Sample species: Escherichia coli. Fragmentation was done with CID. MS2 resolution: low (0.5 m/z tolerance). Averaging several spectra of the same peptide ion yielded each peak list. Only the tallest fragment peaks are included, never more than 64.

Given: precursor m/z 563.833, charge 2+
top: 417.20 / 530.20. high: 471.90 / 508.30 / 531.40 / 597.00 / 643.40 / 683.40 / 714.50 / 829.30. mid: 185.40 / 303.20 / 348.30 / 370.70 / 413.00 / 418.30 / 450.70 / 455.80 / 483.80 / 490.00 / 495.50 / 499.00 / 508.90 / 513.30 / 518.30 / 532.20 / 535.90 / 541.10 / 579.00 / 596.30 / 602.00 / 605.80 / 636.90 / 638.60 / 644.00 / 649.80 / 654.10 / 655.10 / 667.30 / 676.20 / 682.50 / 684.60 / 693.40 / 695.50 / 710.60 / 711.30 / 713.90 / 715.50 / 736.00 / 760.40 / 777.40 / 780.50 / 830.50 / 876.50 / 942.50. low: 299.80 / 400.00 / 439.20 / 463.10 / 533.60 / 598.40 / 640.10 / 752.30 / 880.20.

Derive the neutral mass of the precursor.
Neutral mass = 2 × (m/z − 1.00728) = 1125.651 Da.

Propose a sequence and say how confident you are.
LAIDAIINQR (confidence 99%)

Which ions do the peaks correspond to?
y4 = 530.20, y3 = 417.20, y5 = 643.40, y7 = 829.30, y8²⁺ = 471.90, y6 = 714.50, b7 = 710.60, y8 = 942.50, y4-NH3 = 513.30, b4 = 413.00, y3+i = 418.30, y2 = 303.20, y6+i = 715.50

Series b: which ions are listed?
b4 and b7.

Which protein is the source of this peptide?
ATP synthase subunit alpha (atpA, P0ABB0), residues 178 to 187.